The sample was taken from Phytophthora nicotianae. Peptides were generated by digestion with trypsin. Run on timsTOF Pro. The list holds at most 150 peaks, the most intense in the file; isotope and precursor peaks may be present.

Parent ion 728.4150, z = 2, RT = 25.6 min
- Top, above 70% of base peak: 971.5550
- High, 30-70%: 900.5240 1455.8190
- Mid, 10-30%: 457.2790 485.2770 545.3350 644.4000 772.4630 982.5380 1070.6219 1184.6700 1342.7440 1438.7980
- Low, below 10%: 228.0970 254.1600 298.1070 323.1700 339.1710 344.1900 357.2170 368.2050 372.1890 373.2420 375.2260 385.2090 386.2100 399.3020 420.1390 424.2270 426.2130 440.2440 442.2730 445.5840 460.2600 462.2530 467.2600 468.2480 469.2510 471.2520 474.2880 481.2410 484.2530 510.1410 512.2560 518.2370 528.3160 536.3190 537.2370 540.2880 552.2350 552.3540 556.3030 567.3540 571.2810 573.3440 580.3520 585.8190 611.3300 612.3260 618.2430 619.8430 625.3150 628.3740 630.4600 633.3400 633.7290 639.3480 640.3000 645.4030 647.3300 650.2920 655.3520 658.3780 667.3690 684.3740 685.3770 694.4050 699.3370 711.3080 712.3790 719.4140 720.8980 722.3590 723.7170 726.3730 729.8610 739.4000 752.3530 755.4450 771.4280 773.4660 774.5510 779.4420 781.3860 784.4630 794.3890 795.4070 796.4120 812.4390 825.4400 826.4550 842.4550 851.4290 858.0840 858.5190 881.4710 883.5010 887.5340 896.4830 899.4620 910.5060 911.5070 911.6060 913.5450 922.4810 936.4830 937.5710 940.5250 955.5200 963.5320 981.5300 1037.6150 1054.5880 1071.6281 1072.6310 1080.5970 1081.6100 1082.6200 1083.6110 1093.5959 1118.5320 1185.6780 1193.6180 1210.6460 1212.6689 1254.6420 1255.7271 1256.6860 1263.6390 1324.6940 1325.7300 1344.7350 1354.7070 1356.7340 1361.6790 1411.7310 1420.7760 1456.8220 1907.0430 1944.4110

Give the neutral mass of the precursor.
1454.815 Da, found by subtracting 1.00728 from the m/z and multiplying the difference by 2.

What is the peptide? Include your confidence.
ISANVAQQVAVEVK, probability 0.99

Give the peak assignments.
357.2170 (y3-H2O) | 372.1890 (int(SANV)) | 375.2260 (y3) | 386.2100 (b4) | 457.2790 (a5) | 467.2600 (b5-H2O) | 468.2480 (b5-NH3) | 469.2510 (b5-NH3+i) | 474.2880 (y4) | 485.2770 (b5) | 528.3160 (y5-NH3) | 545.3350 (y5) | 556.3030 (b6) | 619.8430 (y12-NH3²⁺) | 644.4000 (y6) | 645.4030 (y6+i) | 684.3740 (b7) | 685.3770 (b7+i) | 719.4140 (precursor-H2O²⁺) | 755.4450 (y7-NH3) | 772.4630 (y7) | 773.4660 (y7+i) | 795.4070 (b8-NH3) | 796.4120 (b8-NH3+i) | 812.4390 (b8) | 883.5010 (y8-NH3) | 900.5240 (y8) | 911.5070 (b9) | 971.5550 (y9) | 982.5380 (b10) | 1070.6219 (y10) | 1071.6281 (y10+i) | 1072.6310 (y10+2i) | 1081.6100 (b11) | 1082.6200 (b11+i) | 1184.6700 (y11) | 1185.6780 (y11+i) | 1193.6180 (b12-NH3) | 1210.6460 (b12) | 1255.7271 (y12) | 1325.7300 (y13-NH3) | 1342.7440 (y13)

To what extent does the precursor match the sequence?
m/z (calc) = 728.4119; error = +4.2 ppm.

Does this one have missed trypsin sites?
No missed cleavages.

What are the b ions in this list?
b4, b5, b6, b7, b8, b9, b10, b11 and b12.